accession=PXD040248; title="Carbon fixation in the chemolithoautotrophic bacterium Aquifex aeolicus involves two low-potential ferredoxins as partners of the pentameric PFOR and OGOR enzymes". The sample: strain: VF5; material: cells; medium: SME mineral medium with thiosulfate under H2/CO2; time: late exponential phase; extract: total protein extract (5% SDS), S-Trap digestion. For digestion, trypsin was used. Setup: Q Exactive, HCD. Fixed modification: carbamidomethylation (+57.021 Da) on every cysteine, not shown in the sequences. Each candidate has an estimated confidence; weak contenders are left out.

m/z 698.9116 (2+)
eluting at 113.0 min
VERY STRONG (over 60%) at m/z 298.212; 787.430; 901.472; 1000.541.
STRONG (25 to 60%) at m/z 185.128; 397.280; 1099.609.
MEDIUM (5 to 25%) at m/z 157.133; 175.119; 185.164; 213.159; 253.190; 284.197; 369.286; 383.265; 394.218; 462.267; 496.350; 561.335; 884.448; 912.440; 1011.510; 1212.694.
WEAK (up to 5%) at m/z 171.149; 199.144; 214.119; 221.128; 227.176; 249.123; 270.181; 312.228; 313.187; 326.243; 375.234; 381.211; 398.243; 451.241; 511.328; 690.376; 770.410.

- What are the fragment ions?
  175.119  y1 +R
375.234  y3 +SI
462.267  y4 +S
561.335  y5 +V
690.376  y6 +E
787.430  y7 +P
394.218  y7++
901.472  y8 +N
451.241  y8++
1000.541  y9 +V
1099.609  y10 +V
1212.694  y11 +I
185.128  b2 +AL
298.212  b3 +I
397.280  b4 +V
496.350  b5 +V
770.410  y7-NH3
884.448  y8-NH3
157.133  a2
369.286  a4
171.149  internal VV-CO
185.164  internal IV-CO
199.144  internal VV
213.159  internal IV
214.119  internal VN
227.176  internal LI
312.228  internal IVV
313.187  internal VVN
326.243  internal LIV

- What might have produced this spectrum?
  ALIVVNPEVSSIR 0.99